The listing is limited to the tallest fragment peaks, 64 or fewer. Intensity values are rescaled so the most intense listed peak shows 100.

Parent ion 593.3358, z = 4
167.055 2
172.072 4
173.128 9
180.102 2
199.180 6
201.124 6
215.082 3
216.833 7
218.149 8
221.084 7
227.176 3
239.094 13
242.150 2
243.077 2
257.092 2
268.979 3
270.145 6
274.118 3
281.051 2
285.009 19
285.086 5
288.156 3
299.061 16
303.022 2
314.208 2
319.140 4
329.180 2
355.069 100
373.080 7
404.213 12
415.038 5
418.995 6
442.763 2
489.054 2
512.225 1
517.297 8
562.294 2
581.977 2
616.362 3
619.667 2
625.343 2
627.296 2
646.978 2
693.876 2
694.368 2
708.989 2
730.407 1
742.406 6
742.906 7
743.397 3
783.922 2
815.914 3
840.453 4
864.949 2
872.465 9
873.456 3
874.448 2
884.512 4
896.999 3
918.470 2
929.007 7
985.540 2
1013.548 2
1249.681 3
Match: LSSLIILM(+15.99)PHHVEPLERLEK (confidence 0.99)
Elemental formula: C107H180N28O30S | Calculated monoisotopic mass: 2369.3141 Da | Explained intensity: 23% | Bonds covered: 11 of 19 | Protein match: Serpin H1 (Serpinh1, P19324) | Protein's organism: Mus musculus | Neutral mass: 2369.314 Da | Order not shown by the fragments: L1-S2, H11-V12, P14-K20
Annotation:
ion	m/z
a2	173.13
b2	201.12
b3-H2O	270.15
b3	288.16
y5-NH3 2+	329.18
y7 2+	442.76
y14 3+	581.98
y15 3+	619.67
y10 2+	625.34
y11 2+	693.88
y12 2+	742.41
y12 2+ isotope	742.91
y13-CH4SO 2+	783.92
y13 2+	815.91
y14 2+	872.47
y7	884.51
y15-CH4SO 2+	897.00
y15 2+	929.01
y16 2+	985.54
y8	1013.55
y10	1249.68

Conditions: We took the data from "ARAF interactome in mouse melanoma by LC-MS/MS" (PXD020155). The sample was taken from Mus musculus. The digestion used trypsin. For these measurements the instrument was Q Exactive HF-X and fragmentation was done by HCD.